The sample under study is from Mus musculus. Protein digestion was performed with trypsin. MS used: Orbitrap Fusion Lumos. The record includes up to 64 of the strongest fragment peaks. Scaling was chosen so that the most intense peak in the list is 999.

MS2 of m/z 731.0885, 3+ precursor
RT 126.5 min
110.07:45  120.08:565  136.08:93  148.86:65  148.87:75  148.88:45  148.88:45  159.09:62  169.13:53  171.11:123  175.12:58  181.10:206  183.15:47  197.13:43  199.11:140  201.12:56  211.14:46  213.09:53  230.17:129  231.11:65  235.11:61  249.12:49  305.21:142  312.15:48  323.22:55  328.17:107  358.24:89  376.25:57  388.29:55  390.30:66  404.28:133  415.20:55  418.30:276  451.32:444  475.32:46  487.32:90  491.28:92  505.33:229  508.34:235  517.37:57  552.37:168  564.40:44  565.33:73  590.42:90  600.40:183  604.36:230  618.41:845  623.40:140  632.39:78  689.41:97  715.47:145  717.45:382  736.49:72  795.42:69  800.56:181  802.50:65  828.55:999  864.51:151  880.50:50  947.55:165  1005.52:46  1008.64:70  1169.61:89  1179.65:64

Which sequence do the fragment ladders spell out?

Neutral precursor mass: 2190.244 Da, from m/z 731.0885 at charge 3+.

y series, reading in from the C-terminus, initial value water plus a proton (19.018):
y1 451.32: +432.30 = K(+304.21)
y2 552.37: +101.05 = T
y3 623.40: +71.03 = A
y4 736.49: +113.09 = L/I
Taking the last y ion from MH+ leaves 1454.76 = a gap, left open

From a start of one proton (1.007), the b ions read from the N-terminal end:
b1 376.25: +375.24 = A with the terminal +304.21
b2 491.28: +115.03 = D
b3 604.36: +113.08 = L/I
b4 717.45: +113.09 = L/I
b5 864.51: +147.06 = F
b ion 1179.65: +315.14 = tentatively E + W, order unknown

Joining the ladders at b 1179.65 and y 736.49: 276.12 = tentatively E + F, order unknown

From these steps alone: [TMTpro]-ADLLF{315.14}{276.12}LATK[TMTpro]. Leu and Ile weigh the same, so both are written L.

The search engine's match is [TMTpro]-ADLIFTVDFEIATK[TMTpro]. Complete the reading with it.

315.14 Da is TVD, whose residues add up to 315.143.
276.12 Da is FE, whose residues add up to 276.111.
Calculated mass 2190.243 Da; observed 2190.244 Da.

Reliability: high
Fragment ions: 120.08 -> imm(F) | 305.21 -> whole tag | 376.25 -> b1 | 451.32 -> y1 | 491.28 -> b2 | 552.37 -> y2 | 604.36 -> b3 | 623.40 -> y3 | 717.45 -> b4 | 736.49 -> y4 | 864.51 -> b5 | 947.55 -> b6-H2O | 1179.65 -> b8